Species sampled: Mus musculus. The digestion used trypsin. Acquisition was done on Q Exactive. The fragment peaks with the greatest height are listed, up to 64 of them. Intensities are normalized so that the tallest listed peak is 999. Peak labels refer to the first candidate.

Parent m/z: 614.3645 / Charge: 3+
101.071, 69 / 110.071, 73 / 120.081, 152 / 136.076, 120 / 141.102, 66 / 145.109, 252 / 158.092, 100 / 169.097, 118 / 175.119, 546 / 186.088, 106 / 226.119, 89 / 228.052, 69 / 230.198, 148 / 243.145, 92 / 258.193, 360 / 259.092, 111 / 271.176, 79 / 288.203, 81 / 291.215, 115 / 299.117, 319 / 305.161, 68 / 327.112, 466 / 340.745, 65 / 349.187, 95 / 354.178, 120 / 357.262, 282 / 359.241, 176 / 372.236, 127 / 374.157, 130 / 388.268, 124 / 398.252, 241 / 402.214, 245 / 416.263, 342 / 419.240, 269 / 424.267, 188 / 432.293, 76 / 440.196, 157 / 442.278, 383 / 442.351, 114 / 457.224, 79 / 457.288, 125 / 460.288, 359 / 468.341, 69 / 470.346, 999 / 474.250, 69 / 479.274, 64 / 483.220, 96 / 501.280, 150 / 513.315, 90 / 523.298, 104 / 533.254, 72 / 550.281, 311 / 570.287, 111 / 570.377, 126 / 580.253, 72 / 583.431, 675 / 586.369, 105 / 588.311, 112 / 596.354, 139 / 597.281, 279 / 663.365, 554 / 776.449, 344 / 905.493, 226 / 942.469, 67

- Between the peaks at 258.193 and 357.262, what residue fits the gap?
  The interval measures 99.069 and matches valine (V), residue mass 99.068.

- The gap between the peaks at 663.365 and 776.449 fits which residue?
  Delta = 113.084; match: leucine or isoleucine (L/I) (residue mass 113.084).

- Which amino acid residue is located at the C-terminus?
  Arginine (R).

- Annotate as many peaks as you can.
  101.071 [imm Q]; 120.081 [imm F]; 141.102 [internal PA-CO]; 145.109 [intact tag]; 158.092 [y1-NH3]; 169.097 [internal PA]; 175.119 [y1]; 186.088 [internal GQ]; 226.119 [internal PAG]; 230.198 [a1]; 258.193 [b1]; 305.161 [y2-NH3]; 354.178 [internal PAGQ]; 357.262 [b2]; 402.214 [y3-NH3]; 419.240 [y3]; 442.351 [a3]; 470.346 [b3]; 483.220 [internal PAGQE]; 533.254 [y4-NH3]; 550.281 [y4]; 583.431 [b4]; 663.365 [y5]; 776.449 [y6]; 905.493 [y7]

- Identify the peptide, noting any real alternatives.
  [+144.1021]-IVLIPAGQEIIMPFR
P(correct): 99%

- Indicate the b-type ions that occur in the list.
  b1, b2, b3 and b4.

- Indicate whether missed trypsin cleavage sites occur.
  There are none.

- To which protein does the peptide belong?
  IQ motif and ubiquitin-like domain-containing protein (Iqub, Q8CDK3), residues 131 to 145.

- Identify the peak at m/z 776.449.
  The peak at m/z 776.449 comes from y6, that is, the last 6 residues (IIMPFR), charge 1+.